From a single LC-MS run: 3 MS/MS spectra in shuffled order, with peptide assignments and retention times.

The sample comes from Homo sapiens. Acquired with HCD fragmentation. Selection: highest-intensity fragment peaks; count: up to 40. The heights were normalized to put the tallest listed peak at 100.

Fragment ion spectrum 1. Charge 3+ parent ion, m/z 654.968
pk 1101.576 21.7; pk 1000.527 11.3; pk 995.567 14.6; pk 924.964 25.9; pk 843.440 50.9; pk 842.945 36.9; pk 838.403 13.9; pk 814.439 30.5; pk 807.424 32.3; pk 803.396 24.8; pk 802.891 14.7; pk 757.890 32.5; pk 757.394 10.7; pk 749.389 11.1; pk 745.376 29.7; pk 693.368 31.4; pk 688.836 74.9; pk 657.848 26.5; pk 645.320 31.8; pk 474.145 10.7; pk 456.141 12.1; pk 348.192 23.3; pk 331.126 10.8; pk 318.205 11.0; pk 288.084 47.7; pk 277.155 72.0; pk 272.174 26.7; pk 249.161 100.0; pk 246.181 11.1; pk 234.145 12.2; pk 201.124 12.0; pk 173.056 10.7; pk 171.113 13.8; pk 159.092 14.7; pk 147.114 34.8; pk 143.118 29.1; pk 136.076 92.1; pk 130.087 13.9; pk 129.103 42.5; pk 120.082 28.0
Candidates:
#1 N[Deamidated]GDADLSGMTWSHGLSVSK - near certain
Peak labels: 688.836 y13²⁺, 288.084 b3, 129.103 y1-H2O, 147.114 y1, 645.320 y12²⁺, 814.439 y8, 745.376 y14²⁺, 803.396 y15²⁺ M+1, 1101.576 y10, 159.092 imm W, 802.891 y15²⁺, 838.403 y16²⁺, 130.087 y1-NH3, 234.145 y2, 456.141 b5-H2O, 1000.527 y9, 173.056 b2, 474.145 b5
RT (min): 40.0

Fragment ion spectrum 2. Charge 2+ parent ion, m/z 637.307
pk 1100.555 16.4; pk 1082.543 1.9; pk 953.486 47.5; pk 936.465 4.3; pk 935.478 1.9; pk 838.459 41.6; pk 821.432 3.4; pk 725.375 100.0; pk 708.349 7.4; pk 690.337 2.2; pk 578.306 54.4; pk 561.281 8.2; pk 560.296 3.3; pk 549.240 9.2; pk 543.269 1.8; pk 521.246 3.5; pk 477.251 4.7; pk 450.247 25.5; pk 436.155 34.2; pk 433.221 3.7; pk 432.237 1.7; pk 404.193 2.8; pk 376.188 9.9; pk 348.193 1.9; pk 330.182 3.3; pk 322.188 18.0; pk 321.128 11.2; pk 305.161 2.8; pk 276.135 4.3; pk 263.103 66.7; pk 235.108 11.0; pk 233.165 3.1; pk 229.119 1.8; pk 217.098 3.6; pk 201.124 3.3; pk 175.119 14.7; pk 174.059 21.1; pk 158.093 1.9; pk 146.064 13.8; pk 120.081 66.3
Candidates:
#1 [Acetyl]-MFDLFQQFR - near certain
Peak labels: 725.375 y5, 263.103 FD internal, 120.081 imm F, 578.306 y4, 953.486 y7, 838.459 y6, 436.155 b3, 450.247 y3, 174.059 b1, 322.188 y2, 1100.555 y8, 175.119 y1, 146.064 a1, 321.128 b2, 235.108 FD-CO internal, 376.188 FDL internal, 549.240 b4, 561.281 y4-NH3, 708.349 y5-NH3, 477.251 y7²⁺, 276.135 FQ internal, 936.465 y7-NH3, 433.221 y3-NH3, 521.246 a4, 821.432 y6-NH3, 201.124 DL-CO internal, 560.296 y4-H2O, 404.193 FQQ internal, 305.161 y2-NH3, 158.093 y1-NH3, 935.478 y7-H2O, 1082.543 y8-H2O, 229.119 DL internal, 432.237 y3-H2O
RT (min): 57.4

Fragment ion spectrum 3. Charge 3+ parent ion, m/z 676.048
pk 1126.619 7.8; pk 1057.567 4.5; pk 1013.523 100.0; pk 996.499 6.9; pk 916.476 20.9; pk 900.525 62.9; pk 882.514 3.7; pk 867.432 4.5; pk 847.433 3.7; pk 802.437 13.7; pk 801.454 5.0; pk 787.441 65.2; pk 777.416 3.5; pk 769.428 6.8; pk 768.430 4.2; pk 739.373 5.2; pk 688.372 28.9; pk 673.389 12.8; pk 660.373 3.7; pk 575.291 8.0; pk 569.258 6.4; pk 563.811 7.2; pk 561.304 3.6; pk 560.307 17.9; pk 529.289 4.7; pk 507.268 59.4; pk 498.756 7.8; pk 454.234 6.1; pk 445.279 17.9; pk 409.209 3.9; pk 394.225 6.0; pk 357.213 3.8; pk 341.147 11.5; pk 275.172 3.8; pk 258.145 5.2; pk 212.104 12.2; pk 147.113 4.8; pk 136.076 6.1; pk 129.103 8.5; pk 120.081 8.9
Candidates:
#1 KDLSMIVLLPNEIDGLQK - near certain
Peak labels: 1013.523 y9, 787.441 b7, 900.525 b8, 507.268 y9²⁺, 688.372 b6, 916.476 y8, 445.279 y4, 560.307 y5, 802.437 y7, 673.389 y6, 212.104 PN internal, 341.147 PNE internal, 129.103 y1-H2O, 575.291 b5, 1126.619 y10, 498.756 y9-NH3²⁺, 563.811 y10²⁺, 996.499 y9-NH3, 769.428 b7-H2O, 569.258 PNEID internal, 454.234 LPNE internal, 394.225 b7²⁺, 258.145 y2-NH3, 147.113 y1, 275.172 y2, 357.213 b3, 660.373 a6, 882.514 b8-H2O
RT (min): 48.3